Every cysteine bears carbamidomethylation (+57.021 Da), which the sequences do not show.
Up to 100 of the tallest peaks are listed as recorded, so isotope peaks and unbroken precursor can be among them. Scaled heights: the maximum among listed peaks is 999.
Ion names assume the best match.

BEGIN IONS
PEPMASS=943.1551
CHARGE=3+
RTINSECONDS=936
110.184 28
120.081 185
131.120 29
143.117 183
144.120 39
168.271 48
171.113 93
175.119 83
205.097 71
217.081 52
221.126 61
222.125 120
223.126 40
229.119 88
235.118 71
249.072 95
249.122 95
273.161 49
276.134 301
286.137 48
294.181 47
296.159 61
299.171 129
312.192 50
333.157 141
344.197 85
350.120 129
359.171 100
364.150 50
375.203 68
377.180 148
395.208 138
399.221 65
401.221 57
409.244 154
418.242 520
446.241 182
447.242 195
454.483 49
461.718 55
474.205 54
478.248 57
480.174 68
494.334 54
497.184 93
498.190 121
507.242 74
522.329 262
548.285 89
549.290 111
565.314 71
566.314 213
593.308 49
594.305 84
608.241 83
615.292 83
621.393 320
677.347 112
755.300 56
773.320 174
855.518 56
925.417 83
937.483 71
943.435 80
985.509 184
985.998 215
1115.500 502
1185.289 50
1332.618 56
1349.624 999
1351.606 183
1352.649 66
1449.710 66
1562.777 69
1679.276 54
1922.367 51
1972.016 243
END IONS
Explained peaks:
143.117,a_2
144.120,a_2 M+1
171.113,b_2
175.119,y_1
286.137,internal STP
294.181,internal PTI-H2O
296.159,internal PPT
312.192,internal PTI
399.221,b_4
409.244,internal PPTI
522.329,internal PPTIL
615.292,y_5
621.393,internal PPTILV
937.483,p-NH3+++
985.509,y_19++
1115.500,y_11
1332.618,y_13-NH3
1349.624,y_13
Possible peptides:
#1 GIIDLTNMPPTILVPHPGGTSTPPMDR, probability 0.90
Modified residues: none
Chemical formula: C124H203N33O38S2
Monoisotopic mass: 2826.4408 Da
Matched intensity: 35%
Backbone bonds with an ion: 7 of 26
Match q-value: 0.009
Residues the ladder does not order: G1-I2, I3-D4, L5-M8, P9-V14, P15-H16, P17-T22, P23-D26

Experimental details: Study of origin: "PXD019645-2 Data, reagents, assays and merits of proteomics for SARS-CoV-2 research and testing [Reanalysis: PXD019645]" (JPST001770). Cleaved with trypsin. The instrument used was Orbitrap Fusion Lumos.